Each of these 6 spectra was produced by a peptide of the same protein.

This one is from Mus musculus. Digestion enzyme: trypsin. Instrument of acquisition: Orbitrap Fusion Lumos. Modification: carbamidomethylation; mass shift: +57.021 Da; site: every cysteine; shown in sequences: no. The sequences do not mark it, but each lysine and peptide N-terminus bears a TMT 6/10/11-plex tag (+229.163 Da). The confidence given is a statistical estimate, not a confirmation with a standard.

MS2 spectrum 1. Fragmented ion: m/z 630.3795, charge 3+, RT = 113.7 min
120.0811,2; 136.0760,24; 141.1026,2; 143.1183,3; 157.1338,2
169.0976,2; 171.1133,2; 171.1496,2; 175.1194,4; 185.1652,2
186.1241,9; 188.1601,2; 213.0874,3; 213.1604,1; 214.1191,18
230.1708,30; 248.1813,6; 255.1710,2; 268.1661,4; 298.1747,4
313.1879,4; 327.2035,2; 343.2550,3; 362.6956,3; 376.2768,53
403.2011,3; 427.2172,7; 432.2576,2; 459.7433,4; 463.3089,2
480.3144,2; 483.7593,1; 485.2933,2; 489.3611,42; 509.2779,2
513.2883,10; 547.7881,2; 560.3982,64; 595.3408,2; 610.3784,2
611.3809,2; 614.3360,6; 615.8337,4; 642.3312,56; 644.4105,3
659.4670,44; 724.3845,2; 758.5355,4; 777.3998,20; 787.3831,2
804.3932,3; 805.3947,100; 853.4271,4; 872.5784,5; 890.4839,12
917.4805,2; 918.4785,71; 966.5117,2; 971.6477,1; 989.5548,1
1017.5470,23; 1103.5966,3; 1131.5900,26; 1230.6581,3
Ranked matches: {"PGEEYIVNVVALK": "confident"}
Annotation:
y1 376.28
y2 489.36
y3 560.40
y4 659.47
y5 758.54
y6 872.58
y7 971.65
b3 513.29
b4 642.33
b5 805.39
b6 918.48
b7 1017.55
b8 1131.59
b9 1230.66
b5-H2O 787.38
a3 485.29
a4 614.34
a5 777.40
a6 890.48
a7 989.55
a8 1103.60
int. VA-CO 143.12
int. VA 171.11
int. IV-CO 185.17
int. VN-CO 186.12
int. IV 213.16
int. VN 214.12
int. VNV 313.19
int. IVN 327.20
imm Y 136.08
cleaved tag 230.17

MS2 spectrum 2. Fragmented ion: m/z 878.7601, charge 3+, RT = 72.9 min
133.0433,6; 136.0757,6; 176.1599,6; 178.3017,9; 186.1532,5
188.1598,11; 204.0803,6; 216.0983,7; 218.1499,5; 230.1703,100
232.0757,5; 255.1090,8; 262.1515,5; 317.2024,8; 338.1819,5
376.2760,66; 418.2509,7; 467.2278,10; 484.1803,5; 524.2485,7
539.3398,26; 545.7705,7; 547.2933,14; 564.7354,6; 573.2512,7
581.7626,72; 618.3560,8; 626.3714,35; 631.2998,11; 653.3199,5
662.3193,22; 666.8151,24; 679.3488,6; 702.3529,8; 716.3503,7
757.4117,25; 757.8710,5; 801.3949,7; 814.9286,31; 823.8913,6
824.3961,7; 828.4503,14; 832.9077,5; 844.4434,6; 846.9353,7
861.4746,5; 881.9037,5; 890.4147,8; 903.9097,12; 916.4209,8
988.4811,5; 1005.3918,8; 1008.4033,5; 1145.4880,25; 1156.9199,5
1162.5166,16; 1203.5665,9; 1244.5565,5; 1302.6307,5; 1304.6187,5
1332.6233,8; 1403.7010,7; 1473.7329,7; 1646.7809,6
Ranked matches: {"STEDRDNDVAVTNCAMSYK": "confident"}
Annotation:
y1 376.28
y2 539.34
y3 626.37
y4 757.41
y5 828.45
y6 988.48
y8 1203.57
y9 1302.63
b1 317.20
b2 418.25
b3 547.29
b4 662.32
b6++ 467.23
b7++ 524.25
b8 1162.52
b8++ 581.76
b9++ 631.30
b10 1332.62
b10++ 666.82
b11++ 716.35
b13 1646.78
b13++ 823.89
b14++ 903.91
b5-NH3 801.39
b6-NH3 916.42
b8-NH3 1145.49
b8-NH3++ 573.25
b9-NH3 1244.56
b12-H2O++ 757.87
int. CA-CO 204.08
int. TN 216.10
int. CA 232.08
imm C(cam) 133.04
imm Y 136.08
cleaved tag 230.17
b13++ M+1 824.40

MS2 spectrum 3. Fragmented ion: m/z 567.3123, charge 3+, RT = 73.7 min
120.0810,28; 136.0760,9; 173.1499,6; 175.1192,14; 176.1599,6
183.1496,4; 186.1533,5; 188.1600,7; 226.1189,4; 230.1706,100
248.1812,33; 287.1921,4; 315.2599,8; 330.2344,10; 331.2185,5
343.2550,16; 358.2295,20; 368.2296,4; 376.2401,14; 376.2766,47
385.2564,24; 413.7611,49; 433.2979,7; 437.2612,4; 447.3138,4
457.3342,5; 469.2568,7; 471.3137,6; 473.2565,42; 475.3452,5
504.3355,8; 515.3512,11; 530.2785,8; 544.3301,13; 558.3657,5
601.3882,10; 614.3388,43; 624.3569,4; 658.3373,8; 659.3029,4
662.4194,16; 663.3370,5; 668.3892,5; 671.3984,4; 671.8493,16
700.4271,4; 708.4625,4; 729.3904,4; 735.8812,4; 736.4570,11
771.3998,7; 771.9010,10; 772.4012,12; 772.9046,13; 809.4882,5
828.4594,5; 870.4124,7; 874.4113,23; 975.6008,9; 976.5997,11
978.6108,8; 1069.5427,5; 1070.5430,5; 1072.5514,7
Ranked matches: {"QN(+0.98)GQTDFFRK": "confident"}
Annotation:
y1 376.28
y4++ 413.76
y8++ 614.34
y9++ 671.85
b1 358.23
b2 473.26
b3 530.28
b4 658.34
b6 874.41
y2-NH3 515.35
y3-NH3 662.42
y4-NH3 809.49
y9-NH3++ 663.34
a1 330.23
imm F 120.08
cleaved tag 230.17

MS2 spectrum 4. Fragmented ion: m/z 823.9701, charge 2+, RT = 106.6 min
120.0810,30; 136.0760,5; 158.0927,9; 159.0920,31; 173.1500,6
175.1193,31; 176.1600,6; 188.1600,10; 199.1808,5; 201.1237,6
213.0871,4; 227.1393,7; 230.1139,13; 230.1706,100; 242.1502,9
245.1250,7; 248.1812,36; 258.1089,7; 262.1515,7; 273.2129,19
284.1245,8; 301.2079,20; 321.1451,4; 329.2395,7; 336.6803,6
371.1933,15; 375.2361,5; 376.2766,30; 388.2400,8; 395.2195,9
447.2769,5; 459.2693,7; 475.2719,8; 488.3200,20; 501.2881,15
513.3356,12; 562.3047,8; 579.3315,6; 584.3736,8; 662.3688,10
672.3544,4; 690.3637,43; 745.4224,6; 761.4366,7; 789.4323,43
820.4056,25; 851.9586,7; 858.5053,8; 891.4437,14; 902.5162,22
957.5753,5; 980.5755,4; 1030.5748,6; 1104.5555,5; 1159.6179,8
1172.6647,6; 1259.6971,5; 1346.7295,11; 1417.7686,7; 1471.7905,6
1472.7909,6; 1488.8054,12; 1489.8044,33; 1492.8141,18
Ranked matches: {"ASSSQVLQELLSR": "confident"}
Annotation:
y1 175.12
y2 262.15
y3 375.24
y4 488.32
y6 745.42
y7 858.51
y8 957.58
y10 1172.66
y11 1259.70
y12 1346.73
b1 301.21
b2 388.24
b3 475.27
b4 562.30
b5 690.36
b6 789.43
b7 902.52
b8 1030.57
b9 1159.62
y1-NH3 158.09
y2-NH3 245.13
b5-H2O 672.35
a1 273.21
a3 447.28
a5 662.37
a6 761.44
int. LQE 371.19
cleaved tag 230.17

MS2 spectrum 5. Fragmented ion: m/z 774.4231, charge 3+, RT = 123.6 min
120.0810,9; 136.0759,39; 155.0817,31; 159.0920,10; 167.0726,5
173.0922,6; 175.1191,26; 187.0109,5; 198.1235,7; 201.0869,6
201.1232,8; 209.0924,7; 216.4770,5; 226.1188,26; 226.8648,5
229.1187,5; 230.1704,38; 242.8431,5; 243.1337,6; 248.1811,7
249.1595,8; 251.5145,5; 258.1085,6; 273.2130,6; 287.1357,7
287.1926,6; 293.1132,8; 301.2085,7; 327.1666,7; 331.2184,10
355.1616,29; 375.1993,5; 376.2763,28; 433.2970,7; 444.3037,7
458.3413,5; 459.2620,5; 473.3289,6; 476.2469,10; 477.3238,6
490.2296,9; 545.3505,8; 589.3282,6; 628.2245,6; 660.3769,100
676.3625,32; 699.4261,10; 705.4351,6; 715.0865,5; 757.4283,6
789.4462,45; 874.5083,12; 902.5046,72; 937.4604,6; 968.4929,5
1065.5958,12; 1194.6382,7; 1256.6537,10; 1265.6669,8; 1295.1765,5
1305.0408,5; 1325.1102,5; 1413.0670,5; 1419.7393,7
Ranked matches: {"TLTDLEPGAEYIISITAER": "confident"}
Annotation:
y1 175.12
y3 375.20
y4 476.25
y5 589.33
y6 676.36
y7 789.45
y9 1065.60
y10 1194.64
y11 1265.67
b1 331.22
b2 444.30
b3 545.35
b4 660.38
b6 902.50
b10 1256.65
y2-NH3 287.14
a6 874.51
int. PG 155.08
int. TA 173.09
int. AE 201.09
int. IS 201.12
int. PGA 226.12
int. DL 229.12
int. LE 243.13
int. GAE 258.11
int. EY 293.11
int. EPGA 355.16
imm Y 136.08
cleaved tag 230.17

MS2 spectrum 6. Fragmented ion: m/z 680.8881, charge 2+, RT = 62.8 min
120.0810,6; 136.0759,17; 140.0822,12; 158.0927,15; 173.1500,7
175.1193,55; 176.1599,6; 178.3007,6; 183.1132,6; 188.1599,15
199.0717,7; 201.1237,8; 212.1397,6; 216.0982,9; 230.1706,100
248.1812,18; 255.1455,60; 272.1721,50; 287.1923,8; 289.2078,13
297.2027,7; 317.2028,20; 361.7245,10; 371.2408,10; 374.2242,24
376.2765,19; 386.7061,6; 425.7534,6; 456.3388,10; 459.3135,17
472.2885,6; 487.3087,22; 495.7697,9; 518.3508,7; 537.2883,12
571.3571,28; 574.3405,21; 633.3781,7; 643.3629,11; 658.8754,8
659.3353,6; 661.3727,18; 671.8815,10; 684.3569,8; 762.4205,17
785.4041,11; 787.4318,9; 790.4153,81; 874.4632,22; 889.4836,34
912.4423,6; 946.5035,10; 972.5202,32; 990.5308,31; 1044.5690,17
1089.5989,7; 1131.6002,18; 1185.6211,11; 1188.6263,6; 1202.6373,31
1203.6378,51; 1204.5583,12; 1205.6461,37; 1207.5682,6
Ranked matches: {"SGISSEVTVPR": "confident"}
Annotation:
y1 175.12
y2 272.17
y3 371.24
y4 472.29
y5 571.36
y7 787.43
y8 874.46
y10 1044.57
b1 317.20
b2 374.22
b3 487.31
b4 574.34
b5 661.37
b6 790.42
b7 889.48
b8 990.53
b9 1089.60
y1-NH3 158.09
y2-NH3 255.15
b5-H2O 643.36
b8-H2O 972.52
a1 289.21
a3 459.31
a5 633.38
a6 762.42
precursor-H2O++ 671.88
int. IS-H2O 183.11
int. IS 201.12
cleaved tag 230.17

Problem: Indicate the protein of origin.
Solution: Tenascin-R (Tnr, Q8BYI9).

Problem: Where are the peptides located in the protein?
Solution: ASSSQVLQELLSR (128-140), PGEEYIVNVVALK (476-488), SGISSEVTVPR (724-734), TLTDLEPGAEYIISITAER (740-758), QNGQTDFFRK (1184-1193), STEDRDNDVAVTNCAMSYK (1277-1295).

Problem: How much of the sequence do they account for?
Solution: 85 of 1358 amino acid residues (6%).